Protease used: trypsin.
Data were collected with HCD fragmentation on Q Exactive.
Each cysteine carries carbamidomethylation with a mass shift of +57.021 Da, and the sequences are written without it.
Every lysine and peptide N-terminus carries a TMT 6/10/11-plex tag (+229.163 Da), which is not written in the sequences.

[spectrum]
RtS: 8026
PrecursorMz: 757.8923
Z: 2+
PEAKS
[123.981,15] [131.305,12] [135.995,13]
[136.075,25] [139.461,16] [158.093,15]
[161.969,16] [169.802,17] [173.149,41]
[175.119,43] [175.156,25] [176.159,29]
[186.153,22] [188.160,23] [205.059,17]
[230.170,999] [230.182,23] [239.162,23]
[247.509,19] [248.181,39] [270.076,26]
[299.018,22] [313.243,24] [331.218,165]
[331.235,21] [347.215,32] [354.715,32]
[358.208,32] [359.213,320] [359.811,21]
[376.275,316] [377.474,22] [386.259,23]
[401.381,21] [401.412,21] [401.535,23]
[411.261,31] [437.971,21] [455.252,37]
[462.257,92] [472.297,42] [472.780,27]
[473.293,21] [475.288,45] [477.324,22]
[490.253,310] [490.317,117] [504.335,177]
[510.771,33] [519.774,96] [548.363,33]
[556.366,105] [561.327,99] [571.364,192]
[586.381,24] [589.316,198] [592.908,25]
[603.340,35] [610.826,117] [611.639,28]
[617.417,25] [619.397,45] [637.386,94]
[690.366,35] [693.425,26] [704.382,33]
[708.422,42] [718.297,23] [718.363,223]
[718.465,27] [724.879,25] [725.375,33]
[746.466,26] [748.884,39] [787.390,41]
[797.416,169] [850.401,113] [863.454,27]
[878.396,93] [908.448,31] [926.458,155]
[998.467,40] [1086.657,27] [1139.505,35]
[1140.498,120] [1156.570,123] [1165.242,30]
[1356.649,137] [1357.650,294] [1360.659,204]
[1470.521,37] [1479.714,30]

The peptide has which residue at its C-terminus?
K, that is, lysine.

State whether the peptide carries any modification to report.
The answer is no.

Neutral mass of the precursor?
1513.770 Da. Working: subtract the proton mass 1.00728 from the m/z, then multiply by 2.

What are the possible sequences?
EMVECFNK
Certainty: almost certain, 99%
Could also be: none

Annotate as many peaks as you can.
y1 = 376.275, y2 = 490.317, y3 = 637.386, y4 = 797.416, y5 = 926.458, y7 = 1156.570, b1 = 359.213, b2 = 490.253, b3 = 589.316, b4 = 718.363, b5 = 878.396, b7 = 1139.505, y2-NH3 = 473.293, y5-H2O = 908.448, a1 = 331.218, a2 = 462.257, a3 = 561.327, a4 = 690.366, a5 = 850.401, prec-H2O++ = 748.884, intact tag = 230.170

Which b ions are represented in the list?
b1, b2, b3, b4, b5 and b7.

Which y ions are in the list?
y1, y2, y3, y4, y5 and y7.

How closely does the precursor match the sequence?
Computed m/z 757.8910, giving +1.7 ppm error.